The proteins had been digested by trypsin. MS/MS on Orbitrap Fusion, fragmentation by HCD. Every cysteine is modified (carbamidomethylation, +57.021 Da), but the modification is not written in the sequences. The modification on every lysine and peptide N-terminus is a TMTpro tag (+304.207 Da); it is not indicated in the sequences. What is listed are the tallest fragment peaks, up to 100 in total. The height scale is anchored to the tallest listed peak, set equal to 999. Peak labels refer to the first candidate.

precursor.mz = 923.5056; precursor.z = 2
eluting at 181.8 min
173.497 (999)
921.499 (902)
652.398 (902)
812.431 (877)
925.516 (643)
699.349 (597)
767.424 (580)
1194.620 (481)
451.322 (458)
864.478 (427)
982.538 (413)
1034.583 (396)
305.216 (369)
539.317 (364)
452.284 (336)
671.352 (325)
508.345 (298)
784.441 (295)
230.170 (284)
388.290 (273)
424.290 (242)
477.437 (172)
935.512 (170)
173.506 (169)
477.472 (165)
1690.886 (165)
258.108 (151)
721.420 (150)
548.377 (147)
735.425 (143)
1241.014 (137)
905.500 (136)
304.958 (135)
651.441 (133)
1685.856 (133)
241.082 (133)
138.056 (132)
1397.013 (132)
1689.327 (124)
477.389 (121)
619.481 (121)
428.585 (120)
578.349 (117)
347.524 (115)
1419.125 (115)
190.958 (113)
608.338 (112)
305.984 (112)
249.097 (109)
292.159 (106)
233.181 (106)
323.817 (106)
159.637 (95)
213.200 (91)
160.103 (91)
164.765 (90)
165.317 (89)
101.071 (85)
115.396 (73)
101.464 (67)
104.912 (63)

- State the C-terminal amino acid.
  K (lysine).

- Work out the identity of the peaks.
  {"451.32": "y1 +K", "508.35": "y2 +G", "652.40": "y4 +GS", "767.42": "y5 +N(+0.98)", "864.48": "y6 +P", "921.50": "y7 +G", "1034.58": "y8 +I", "452.28": "b1 +F", "539.32": "b2 +S", "699.35": "b3 +C", "812.43": "b4 +I", "925.52": "b5 +I", "982.54": "b6 +G", "1194.62": "b8 +PN(+0.98)", "578.35": "y3-NH3", "424.29": "a1", "671.35": "a3", "784.44": "a4", "305.22": "intact tag"}

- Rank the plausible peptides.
    FSCIIGPN(+0.98)GSGK (99%)

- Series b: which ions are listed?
  b1, b2, b3, b4, b5, b6 and b8.

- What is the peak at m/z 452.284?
  m/z 452.284 is identified as b1, representing the first residue (F), charge 1+.

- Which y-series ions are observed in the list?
  y1, y2, y4, y5, y6, y7 and y8.

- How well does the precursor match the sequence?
  Theoretical m/z = 923.5049, thus error = +0.8 ppm.